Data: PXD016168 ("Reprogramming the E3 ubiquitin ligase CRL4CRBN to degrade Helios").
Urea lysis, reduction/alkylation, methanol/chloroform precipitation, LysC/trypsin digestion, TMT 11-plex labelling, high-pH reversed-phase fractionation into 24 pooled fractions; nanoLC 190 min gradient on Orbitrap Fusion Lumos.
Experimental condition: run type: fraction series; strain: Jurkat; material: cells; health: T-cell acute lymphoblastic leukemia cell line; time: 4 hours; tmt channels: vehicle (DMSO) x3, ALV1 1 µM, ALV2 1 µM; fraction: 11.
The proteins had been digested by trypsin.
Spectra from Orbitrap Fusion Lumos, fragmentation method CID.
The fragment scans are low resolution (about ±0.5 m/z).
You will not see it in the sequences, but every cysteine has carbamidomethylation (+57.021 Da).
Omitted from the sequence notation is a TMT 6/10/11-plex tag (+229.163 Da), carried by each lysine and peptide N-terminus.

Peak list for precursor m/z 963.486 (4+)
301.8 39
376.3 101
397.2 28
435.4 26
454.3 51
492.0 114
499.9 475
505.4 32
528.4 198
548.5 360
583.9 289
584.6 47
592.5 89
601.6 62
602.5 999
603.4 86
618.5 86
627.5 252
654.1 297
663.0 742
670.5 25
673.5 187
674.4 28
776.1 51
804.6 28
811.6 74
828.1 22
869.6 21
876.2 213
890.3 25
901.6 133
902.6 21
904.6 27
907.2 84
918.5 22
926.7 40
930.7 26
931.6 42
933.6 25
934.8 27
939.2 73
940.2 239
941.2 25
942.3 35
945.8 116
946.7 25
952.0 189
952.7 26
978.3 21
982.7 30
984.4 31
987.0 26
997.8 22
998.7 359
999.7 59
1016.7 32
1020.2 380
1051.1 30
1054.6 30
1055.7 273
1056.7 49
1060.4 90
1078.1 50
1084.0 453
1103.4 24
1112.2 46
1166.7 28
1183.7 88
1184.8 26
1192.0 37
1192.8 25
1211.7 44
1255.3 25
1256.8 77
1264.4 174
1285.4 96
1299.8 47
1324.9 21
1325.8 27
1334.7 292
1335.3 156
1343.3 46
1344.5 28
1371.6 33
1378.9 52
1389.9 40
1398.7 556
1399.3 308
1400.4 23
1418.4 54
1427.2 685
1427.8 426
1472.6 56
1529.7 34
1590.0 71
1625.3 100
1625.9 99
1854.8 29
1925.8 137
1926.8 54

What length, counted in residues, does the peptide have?
Peptide length = 33 residues.

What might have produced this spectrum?
RVESPALLASAPEAEGACPSCEGVQGPPMAPEK
ID confidence: firm

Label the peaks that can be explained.
301.8 y3²⁺, 376.3 y1, 435.4 b6²⁺, 492.0 b7²⁺, 499.9 y7²⁺, 505.4 y2, 528.4 y8²⁺, 548.5 b8²⁺, 583.9 b9²⁺, 592.5 y9²⁺, 602.5 y3, 603.4 y3 isotope, 618.5 b10-H2O²⁺, 627.5 b10²⁺, 654.1 b11-H2O²⁺, 663.0 b11²⁺, 670.5 y11²⁺, 673.5 y4, 674.4 y4 isotope, 776.1 b13²⁺, 804.6 y5, 811.6 b14²⁺, 869.6 b6, 876.2 b15²⁺, 901.6 y6, 902.6 y6 isotope, 904.6 b16²⁺, 907.2 y15²⁺, 940.2 b17²⁺, 982.7 b7, 987.0 y16²⁺, 998.7 y7, 999.7 y7 isotope, 1020.2 b18²⁺, 1051.1 y18²⁺, 1055.7 y8, 1056.7 y8 isotope, 1112.2 b20²⁺, 1183.7 y9, 1184.8 y9 isotope, 1256.8 b22²⁺, 1264.4 y22²⁺, 1285.4 b23²⁺, 1299.8 y23²⁺, 1324.9 b11, 1343.3 y24²⁺, 1378.9 y25²⁺, 1398.7 b25²⁺, 1427.2 b26²⁺, 1590.0 b29²⁺, 1625.3 b30²⁺